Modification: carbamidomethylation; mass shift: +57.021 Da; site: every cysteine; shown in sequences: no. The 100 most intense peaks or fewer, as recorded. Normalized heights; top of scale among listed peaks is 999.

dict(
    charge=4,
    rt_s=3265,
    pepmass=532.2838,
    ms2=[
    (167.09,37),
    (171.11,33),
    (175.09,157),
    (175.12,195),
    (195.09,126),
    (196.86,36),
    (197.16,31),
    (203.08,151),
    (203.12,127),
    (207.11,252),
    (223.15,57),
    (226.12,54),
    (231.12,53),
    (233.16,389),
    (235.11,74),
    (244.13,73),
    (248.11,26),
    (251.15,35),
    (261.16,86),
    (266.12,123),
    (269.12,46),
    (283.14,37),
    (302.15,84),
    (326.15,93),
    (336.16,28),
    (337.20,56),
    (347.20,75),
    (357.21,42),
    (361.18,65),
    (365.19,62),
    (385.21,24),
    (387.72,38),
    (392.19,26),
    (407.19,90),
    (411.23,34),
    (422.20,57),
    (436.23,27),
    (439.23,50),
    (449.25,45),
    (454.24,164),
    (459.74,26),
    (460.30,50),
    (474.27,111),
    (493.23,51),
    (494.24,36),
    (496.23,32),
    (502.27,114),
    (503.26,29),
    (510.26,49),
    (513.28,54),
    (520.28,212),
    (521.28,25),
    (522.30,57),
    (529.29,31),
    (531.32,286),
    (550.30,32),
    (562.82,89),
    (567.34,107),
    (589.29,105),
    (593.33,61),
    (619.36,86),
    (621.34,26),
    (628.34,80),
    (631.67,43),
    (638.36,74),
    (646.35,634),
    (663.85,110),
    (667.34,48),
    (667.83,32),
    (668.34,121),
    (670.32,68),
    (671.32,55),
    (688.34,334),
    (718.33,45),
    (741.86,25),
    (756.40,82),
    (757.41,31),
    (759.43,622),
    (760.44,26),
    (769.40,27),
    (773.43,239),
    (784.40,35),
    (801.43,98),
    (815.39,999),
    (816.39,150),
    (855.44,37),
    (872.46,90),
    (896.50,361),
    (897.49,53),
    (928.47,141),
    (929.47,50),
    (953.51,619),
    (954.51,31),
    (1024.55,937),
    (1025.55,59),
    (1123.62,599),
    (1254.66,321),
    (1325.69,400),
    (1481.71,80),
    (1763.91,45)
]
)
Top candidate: AYKPGNGLAMVAGHIDALTAR (0.99)
Elemental formula: C93H152N28O27S
Calculated monoisotopic mass: 2125.1102 Da
Precursor mass error: -1.9 ppm
Matched intensity: 60%
Bonds covered: 13 of 20
Protein: Vacuolar aminopeptidase 1 (SMACR_04402, A0A8S8ZKZ4)
Location: 127-147
Neutral mass: 2125.106 Da
Peak identities: [(175.12, "y1 +R"), (347.20, "y3 +TA"), (646.35, "y6 +DAL"), (759.43, "y7 +I"), (896.50, "y8 +H"), (953.51, "y9 +G"), (1024.55, "y10 +A"), (1123.62, "y11 +V"), (1254.66, "y12 +M"), (1325.69, "y13 +A"), (1763.91, "y18"), (235.11, "b2 +AY"), (688.34, "b7"), (801.43, "b8 +L"), (872.46, "b9 +A"), (628.34, "y6-18"), (670.32, "b7-18"), (336.16, "b7-17^2"), (784.40, "b8-17"), (855.44, "b9-17"), (207.11, "a2"), (773.43, "a8"), (167.09, "internal-GH-28"), (171.11, "internal-GL"), (175.09, "internal-AM-28"), (195.09, "internal-GH"), (203.08, "internal-AM"), (203.12, "internal-MV-28"), (223.15, "internal-HI-28"), (231.12, "internal-MV"), (251.15, "internal-HI"), (266.12, "internal-AGH"), (269.12, "internal-PGN"), (302.15, "internal-AMV"), (326.15, "internal-PGNG"), (357.21, "internal-ALTA"), (365.19, "internal-VAGH"), (439.23, "internal-PGNGL"), (510.26, "internal-PGNGLA"), (671.32, "b7-18 13C"), (760.44, "y7 13C"), (954.51, "y9 13C"), (1025.55, "y10 13C")]
Another precursor seems to contribute: LFYDKLPEDIADR, charge 3, m/z 532.27; its peaks: b2 261.16, y3 361.18, y4 474.27, y5 589.29, b5 667.34, y7 815.39, y8 928.47

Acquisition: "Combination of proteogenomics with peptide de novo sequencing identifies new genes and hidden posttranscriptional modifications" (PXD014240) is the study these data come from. This one is from Sordaria macrospora. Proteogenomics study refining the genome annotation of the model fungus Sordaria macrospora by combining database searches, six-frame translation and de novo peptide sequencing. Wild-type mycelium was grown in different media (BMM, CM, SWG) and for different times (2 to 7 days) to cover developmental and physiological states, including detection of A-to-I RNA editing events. Recorded for this sample: strain: R19027 (wild type); genotype: wild type; genome: PRJNA391581; material: mycelium; time: 7 days; medium: BMM liquid medium; method: trypsin digestion, pH 8. Digestion of the proteins employed trypsin.